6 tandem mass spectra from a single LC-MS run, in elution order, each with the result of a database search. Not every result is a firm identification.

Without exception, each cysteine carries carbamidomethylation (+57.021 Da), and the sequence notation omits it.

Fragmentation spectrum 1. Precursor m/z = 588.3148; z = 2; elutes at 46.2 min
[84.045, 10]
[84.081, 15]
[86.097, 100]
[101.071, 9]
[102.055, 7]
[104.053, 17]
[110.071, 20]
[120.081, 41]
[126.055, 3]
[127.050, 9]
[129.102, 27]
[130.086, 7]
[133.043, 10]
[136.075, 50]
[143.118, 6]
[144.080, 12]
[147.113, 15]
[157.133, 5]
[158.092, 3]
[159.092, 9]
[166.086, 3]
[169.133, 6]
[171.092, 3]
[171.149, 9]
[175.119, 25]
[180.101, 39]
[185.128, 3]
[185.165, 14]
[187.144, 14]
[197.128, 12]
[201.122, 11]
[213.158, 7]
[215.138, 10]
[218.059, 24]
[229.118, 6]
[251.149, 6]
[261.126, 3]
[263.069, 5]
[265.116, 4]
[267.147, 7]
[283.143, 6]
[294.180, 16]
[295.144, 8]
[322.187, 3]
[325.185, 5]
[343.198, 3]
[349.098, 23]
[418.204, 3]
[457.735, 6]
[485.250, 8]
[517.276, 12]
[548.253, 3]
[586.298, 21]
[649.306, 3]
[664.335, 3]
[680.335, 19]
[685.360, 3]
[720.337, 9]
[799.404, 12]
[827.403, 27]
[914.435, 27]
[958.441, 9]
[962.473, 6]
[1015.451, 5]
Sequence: GAITIATNMAGR (confidence 0.80)
Fragment ions:
y1 175.12
y5 548.25
y6 649.31
y7 720.34
b4 343.20
y1-NH3 158.09
b4-H2O 325.19
a2 101.07
L/I immonium 86.10
M immonium 104.05

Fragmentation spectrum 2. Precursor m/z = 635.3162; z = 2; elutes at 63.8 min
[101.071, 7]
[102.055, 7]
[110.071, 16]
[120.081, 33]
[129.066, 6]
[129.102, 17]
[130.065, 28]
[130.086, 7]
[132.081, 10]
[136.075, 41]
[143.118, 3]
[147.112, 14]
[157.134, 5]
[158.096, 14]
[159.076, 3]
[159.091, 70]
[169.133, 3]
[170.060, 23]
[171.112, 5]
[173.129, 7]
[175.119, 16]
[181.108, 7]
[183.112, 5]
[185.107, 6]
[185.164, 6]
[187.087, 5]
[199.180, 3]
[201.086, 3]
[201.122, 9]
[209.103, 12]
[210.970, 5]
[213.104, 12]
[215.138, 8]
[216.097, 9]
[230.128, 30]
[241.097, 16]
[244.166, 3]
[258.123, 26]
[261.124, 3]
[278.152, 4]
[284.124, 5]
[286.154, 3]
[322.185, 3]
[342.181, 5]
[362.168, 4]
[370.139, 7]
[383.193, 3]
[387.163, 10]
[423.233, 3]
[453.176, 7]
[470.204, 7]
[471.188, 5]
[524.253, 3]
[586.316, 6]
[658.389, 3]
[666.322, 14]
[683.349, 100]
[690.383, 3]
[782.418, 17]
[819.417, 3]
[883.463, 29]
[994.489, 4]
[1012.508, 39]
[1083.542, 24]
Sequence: WAETVPYTFR (confidence 0.99)
Backbone bonds with an ion: 8 of 9
Fragment ions:
y1 175.12
y2 322.19
y3 423.23
y5 683.35
y5 2+ 342.18
y6 782.42
y7 883.46
y8 1012.51
y9 1083.54
b2 258.12
b3 387.16
y8-H2O 994.49
b4-H2O 470.20
b6-H2O 666.32
a2 230.13
TV-CO internal 173.13
TV-H2O internal 183.11
AE internal 201.09
TV internal 201.12
PY internal 261.12
PYT internal 362.17
E immonium 102.06
F immonium 120.08
Y immonium 136.08
W immonium 159.09

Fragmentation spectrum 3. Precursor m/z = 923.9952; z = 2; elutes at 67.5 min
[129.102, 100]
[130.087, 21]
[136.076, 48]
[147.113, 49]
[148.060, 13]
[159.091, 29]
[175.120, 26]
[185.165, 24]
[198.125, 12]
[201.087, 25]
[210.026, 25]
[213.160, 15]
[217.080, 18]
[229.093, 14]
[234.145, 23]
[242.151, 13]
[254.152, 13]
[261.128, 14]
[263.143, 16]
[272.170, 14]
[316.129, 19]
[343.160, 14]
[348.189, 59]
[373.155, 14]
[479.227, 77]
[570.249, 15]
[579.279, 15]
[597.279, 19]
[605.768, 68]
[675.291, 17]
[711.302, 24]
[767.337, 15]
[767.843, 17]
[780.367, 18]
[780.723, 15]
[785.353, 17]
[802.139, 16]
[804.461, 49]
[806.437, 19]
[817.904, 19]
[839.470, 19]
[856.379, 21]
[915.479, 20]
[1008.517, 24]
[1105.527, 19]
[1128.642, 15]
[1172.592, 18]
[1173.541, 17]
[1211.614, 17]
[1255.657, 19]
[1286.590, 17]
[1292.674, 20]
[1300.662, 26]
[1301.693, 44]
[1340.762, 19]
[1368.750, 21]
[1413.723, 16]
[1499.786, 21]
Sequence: VLNDIQRPFTAIMGGSK (confidence 0.99)
Backbone bonds with an ion: 8 of 16
Fragment ions:
y1 147.11
y2 234.15
y4 348.19
y5 479.23
y10 1008.52
y12 1292.67
y15 2+ 817.90
b2 213.16
b7 839.47
b11 1255.66
b12 1368.75
b13 1499.79
y1-H2O 129.10
y1-NH3 130.09
a2 185.17
a12 1340.76
p-NH3 2+ 915.48
LND internal 343.16

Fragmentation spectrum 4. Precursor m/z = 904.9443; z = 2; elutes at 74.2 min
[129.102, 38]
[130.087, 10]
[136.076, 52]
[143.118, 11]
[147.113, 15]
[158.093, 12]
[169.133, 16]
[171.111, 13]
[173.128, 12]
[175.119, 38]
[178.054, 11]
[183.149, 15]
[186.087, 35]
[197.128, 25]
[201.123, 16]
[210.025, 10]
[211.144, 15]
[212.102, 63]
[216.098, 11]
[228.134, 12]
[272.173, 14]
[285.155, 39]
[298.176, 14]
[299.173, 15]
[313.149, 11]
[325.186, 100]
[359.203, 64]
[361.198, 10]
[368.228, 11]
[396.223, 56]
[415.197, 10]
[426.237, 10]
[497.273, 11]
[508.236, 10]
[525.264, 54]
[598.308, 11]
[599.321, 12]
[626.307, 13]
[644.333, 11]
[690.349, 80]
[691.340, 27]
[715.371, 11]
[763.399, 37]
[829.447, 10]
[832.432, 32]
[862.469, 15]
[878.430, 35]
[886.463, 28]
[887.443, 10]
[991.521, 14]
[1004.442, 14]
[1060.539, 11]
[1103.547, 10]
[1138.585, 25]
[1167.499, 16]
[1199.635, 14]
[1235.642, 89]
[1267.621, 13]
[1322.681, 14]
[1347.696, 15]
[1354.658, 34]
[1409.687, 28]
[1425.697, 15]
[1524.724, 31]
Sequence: APSQASEFIYAAVDPSR (confidence 0.99)
Backbone bonds with an ion: 10 of 16
Fragment ions:
y1 175.12
y3 359.20
y6 644.33
y7 715.37
y8 878.43
y9 991.52
y10 1138.59
y11 1267.62
y12 1354.66
y13 1425.70
y1-NH3 158.09
a3 228.13
PSQ internal 313.15
Y immonium 136.08

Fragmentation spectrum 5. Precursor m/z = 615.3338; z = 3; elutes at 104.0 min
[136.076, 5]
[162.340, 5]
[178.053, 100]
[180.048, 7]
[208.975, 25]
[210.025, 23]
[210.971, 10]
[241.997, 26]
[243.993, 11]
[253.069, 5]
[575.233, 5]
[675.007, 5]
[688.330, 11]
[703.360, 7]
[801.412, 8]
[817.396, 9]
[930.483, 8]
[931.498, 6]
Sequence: QADIIM[+15.9949]ILINDELQAK (confidence 0.90)
Backbone bonds with an ion: 5 of 15
Fragment ions:
y6 703.36
y7 817.40
y8 930.48
b6 688.33
b7 801.41

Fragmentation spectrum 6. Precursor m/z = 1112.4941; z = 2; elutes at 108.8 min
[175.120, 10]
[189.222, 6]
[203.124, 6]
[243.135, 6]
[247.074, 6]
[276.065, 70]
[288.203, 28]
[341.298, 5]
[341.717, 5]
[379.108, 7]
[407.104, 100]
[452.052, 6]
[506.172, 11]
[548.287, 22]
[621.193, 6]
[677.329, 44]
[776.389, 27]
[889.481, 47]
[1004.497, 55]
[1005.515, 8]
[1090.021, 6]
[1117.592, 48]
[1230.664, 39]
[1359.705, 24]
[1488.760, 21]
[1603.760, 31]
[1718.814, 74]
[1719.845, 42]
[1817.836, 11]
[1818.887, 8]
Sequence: CDMVDDEELLDLVEMEIR (confidence 0.99)
Backbone bonds with an ion: 15 of 17
Fragment ions:
y1 175.12
y2 288.20
y4 548.29
y5 677.33
y6 776.39
y7 889.48
y8 1004.50
y9 1117.59
y10 1230.66
y11 1359.71
y12 1488.76
y13 1603.76
y14 1718.81
b2 276.07
b3 407.10
b4 506.17
b5 621.19
a3 379.11
EL internal 243.14
DM internal 247.07

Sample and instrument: Proteins co-extracted from frozen feces (Qiagen AllPrep, APP buffer precipitation); 1 µg run into one SDS gel band, in-gel reduction, alkylation and trypsin digestion; nanoLC-MS/MS with a 120 min gradient on a Q Exactive HF, data-dependent top-10. The proteins had been digested by trypsin. Data acquired on Q Exactive HF.